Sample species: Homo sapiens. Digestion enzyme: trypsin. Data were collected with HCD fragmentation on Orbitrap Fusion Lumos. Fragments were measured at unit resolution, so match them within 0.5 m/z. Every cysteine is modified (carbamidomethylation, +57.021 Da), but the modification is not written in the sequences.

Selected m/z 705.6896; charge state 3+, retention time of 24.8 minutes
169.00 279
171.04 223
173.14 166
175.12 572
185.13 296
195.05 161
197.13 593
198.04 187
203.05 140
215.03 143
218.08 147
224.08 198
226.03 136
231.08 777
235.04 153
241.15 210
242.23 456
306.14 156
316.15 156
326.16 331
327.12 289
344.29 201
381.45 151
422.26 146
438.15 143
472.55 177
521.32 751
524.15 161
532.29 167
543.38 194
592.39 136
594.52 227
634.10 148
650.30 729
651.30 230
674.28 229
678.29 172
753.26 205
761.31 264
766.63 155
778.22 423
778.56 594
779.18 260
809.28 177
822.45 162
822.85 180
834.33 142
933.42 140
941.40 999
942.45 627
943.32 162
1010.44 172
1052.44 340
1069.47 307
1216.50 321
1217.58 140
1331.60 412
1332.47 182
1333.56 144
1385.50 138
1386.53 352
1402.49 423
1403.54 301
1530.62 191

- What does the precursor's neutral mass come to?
  Mass (neutral) 2114.047 Da, computed as (m/z − 1.00728) × 3.

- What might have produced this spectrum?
  KITELKADFQYQESQMR, 0.99

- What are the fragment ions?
  y1 175.12 | b2 242.23 | y2 306.14 | y4 521.32 | b9^2 524.15 | b13^3 532.29 | y5 650.30 | y5 M+1 651.30 | y6-NH3 761.31 | y6 778.22 | y13^2 822.85 | y7 941.40 | y7 M+1 942.45 | y8 1069.47 | y9 1216.50 | y9 M+1 1217.58 | y10 1331.60 | y10 M+1 1332.47 | y11 1402.49 | y11 M+1 1403.54 | y12 1530.62

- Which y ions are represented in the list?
  y1, y2, y4, y5, y6, y7, y8, y9, y10, y11, y12 and y13.